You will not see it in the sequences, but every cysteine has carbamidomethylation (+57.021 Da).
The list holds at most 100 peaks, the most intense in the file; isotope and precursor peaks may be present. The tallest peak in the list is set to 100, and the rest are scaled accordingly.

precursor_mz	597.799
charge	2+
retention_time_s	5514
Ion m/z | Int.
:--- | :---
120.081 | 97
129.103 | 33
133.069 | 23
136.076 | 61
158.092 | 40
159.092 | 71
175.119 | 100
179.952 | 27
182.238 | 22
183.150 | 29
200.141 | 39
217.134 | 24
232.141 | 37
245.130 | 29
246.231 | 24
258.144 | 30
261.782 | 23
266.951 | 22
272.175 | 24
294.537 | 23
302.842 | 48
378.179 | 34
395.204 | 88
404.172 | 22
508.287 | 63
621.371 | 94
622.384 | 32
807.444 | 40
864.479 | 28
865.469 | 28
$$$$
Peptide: AGDSGWLLYGR
Reliability: 99%
Calculated monoisotopic mass: 1193.5829 Da
Explained intensity: 52%
Observed mass: 1193.583 Da
Residues the ladder does not order: A1-S4
Fragment ions: 175.12 [y1], 232.14 [y2], 395.20 [y3], 508.29 [y4], 621.37 [y5], 807.44 [y6], 864.48 [y7], 158.09 [y1-NH3], 378.18 [y3-NH3], 136.08 [immonium Y], 159.09 [immonium W]

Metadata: The study covers Candida albicans and Proteus mirabilis HI4320. The study asks why coinfection of enterocytes with Candida albicans and Proteus mirabilis causes more host cell damage than either microbe alone. For proteomics, P. mirabilis was grown in plain cell culture medium (KBM) or in Candida-conditioned KBM (CCM) for 5 h. Bacterial pellets (proteome) and supernatants (secretome) were analysed to compare hemolysin HpmA abundance. Conditions of this sample: strain: HI4320; medium: KBM cell culture medium; treatment: none (unconditioned medium); time: 5 h. The proteins were cleaved with trypsin. MS used: Q Exactive HF.